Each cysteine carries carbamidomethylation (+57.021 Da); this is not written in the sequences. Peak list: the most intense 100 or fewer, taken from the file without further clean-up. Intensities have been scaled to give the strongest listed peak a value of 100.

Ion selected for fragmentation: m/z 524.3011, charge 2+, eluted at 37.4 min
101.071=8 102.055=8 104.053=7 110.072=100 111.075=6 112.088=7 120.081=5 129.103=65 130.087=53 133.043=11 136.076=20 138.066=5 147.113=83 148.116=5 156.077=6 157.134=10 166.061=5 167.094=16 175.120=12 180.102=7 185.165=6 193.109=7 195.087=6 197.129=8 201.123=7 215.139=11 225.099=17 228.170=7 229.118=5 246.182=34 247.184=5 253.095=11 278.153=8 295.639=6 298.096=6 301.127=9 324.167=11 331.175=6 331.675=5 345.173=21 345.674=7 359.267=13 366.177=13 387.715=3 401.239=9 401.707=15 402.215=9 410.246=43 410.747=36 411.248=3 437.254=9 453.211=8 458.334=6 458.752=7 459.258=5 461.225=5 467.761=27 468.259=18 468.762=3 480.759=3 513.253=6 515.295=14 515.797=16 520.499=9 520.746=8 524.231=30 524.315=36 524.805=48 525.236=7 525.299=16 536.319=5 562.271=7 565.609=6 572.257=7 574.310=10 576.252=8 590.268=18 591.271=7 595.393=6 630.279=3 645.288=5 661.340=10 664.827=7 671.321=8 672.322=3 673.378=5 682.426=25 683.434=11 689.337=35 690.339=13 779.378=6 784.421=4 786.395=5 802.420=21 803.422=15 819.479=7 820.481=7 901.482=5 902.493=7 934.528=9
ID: IDHSHVLVK
Estimated probability: 99%
Alternatives: none
Formula: C47H78N14O13 | Intensity explained: 65% | Bonds covered: 8 of 8 | Source protein: Up-regulator of cell proliferation (URGCP, Q8TCY9) | Residues: 410-418 | Organism: Homo sapiens | Measured neutral mass: 1046.588 Da
Assignments: 110.072 Imm-H, 111.075 Imm-H iso1, 129.103 y1-H2O, 130.087 y1-NH3, 147.113 y1, 148.116 y1 iso1, 201.123 a2, 225.099 internal HS, 228.170 y2-H2O, 229.118 b2, 246.182 y2, 247.184 y2 iso1, 253.095 internal DH, 295.639 b5^2, 324.167 internal SHV, 345.173 b6^2, 345.674 b6^2 iso1, 359.267 y3, 366.177 b3, 401.239 y7-H2O^2, 410.246 y7^2, 410.747 y7^2 iso1, 411.248 y7^2 iso2, 437.254 internal SHVL, 453.211 b4, 458.334 y4, 458.752 y8-H2O^2, 459.258 y8-H2O^2 iso1, 461.225 internal HSHV, 467.761 y8^2, 468.259 y8^2 iso1, 468.762 y8^2 iso2, 515.295 precursor-H2O^2, 515.797 precursor-H2O^2 iso1, 562.271 a5, 572.257 b5-H2O, 590.268 b5, 591.271 b5 iso1, 595.393 y5, 661.340 a6, 671.321 b6-H2O, 672.322 b6-H2O iso1, 682.426 y6, 683.434 y6 iso1, 689.337 b6, 690.339 b6 iso1, 802.420 b7, 803.422 b7 iso1, 819.479 y7, 820.481 y7 iso1, 901.482 b8

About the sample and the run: Sample species: Homo sapiens. Precursors were fragmented using HCD.